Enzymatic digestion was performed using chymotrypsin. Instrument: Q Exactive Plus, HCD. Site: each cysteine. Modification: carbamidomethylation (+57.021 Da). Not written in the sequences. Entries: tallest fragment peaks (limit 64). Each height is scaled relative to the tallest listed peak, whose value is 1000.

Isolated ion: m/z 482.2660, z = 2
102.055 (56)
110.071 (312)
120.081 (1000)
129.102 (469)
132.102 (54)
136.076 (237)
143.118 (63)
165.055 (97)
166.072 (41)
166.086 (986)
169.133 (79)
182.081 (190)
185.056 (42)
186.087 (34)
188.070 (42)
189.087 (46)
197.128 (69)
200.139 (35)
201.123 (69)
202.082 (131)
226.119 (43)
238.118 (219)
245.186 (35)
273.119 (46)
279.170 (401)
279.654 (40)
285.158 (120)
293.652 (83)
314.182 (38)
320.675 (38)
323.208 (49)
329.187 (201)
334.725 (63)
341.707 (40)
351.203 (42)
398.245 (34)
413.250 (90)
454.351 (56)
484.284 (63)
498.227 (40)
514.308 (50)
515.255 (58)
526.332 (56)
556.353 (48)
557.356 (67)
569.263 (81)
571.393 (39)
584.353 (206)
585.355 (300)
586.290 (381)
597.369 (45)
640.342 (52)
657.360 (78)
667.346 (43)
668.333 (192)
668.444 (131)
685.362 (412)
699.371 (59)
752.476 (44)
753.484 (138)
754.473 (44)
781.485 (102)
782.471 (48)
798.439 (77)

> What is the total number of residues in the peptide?
It has 9 residues.

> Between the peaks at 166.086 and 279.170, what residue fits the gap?
That is a gap of 113.084, so it matches leucine or isoleucine (L/I) (residue mass 113.084).

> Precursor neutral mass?
962.517 Da, found by subtracting 1.00728 from the m/z and multiplying the difference by 2.

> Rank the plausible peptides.
SNAKNAVLF
Estimated confidence: 0.99
Runners-up: none close

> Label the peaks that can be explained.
{"y1": 166.086, "y2": 279.170, "b2": 202.082, "b3": 273.119, "b5": 515.255, "b6": 586.290, "b6(2+)": 293.652, "b7": 685.362, "b8": 798.439, "b2-NH3": 185.056, "b5-NH3": 498.227, "b6-NH3": 569.263, "b7-H2O": 667.346, "b7-NH3": 668.333, "int(NA)": 186.087, "int(AK)": 200.139, "int(NAK)": 314.182, "int(KNAV)": 413.250, "imm F": 120.081}

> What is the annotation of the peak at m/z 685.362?
The signal at m/z 685.362 corresponds to b7, namely the first 7 residues (SNAKNAV), charge 1+.